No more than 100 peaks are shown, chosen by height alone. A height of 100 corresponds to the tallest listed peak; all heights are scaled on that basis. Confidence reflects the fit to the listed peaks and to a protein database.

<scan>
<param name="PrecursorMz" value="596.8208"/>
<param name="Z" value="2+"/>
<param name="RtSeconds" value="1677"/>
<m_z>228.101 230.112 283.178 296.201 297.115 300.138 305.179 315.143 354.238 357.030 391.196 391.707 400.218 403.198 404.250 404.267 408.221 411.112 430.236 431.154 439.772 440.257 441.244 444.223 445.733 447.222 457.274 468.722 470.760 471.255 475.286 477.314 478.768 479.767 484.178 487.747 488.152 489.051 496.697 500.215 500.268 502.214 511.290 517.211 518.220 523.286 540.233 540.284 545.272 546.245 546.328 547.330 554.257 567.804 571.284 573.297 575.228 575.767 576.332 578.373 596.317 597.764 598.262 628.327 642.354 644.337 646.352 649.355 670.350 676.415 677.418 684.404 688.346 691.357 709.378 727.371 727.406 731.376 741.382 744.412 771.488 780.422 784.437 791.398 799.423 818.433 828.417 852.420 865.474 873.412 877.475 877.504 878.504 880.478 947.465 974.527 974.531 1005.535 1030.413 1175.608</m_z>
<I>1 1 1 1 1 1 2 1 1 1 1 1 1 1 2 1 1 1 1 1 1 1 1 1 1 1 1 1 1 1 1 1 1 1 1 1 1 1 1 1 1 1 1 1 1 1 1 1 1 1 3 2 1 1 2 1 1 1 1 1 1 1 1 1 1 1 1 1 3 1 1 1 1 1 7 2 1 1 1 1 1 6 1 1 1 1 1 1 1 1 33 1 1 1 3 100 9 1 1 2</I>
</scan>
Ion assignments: 305.179: y3 +GTK, 404.250: y4 +V, 475.286: y5 +A, 546.328: y6 +A, 709.378: y7 +Y, 780.422: y8 +A, 877.475: y9 +P, 974.531: y10 +P, 523.286: y11++ +A, 457.274: y5-H2O, 430.236: y9-H2O++, 478.768: y10-H2O++, 403.198: int PAYA, 571.284: int PPAYAA, 573.297: int PAYAAV, 547.330: y6 isotope
Proposed sequence: FAPPAYAAVGTK (confidence 0.99)
Elemental formula: C57H85N13O15; Monoisotopic mass: 1191.6288 Da; Mass error: -1.5 ppm; Explained intensity: 31%; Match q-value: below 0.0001; Residues whose order the peaks leave open: G10-K12

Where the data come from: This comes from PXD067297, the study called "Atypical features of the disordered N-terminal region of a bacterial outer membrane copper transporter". The specimen is from Caulobacter vibrioides NA1000. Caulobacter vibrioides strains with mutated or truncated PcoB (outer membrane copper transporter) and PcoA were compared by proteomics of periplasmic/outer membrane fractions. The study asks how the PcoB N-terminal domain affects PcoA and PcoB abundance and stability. Experimental condition: strain: NA1000; medium: PYE. The digestion used trypsin. Recorded on timsTOF Pro.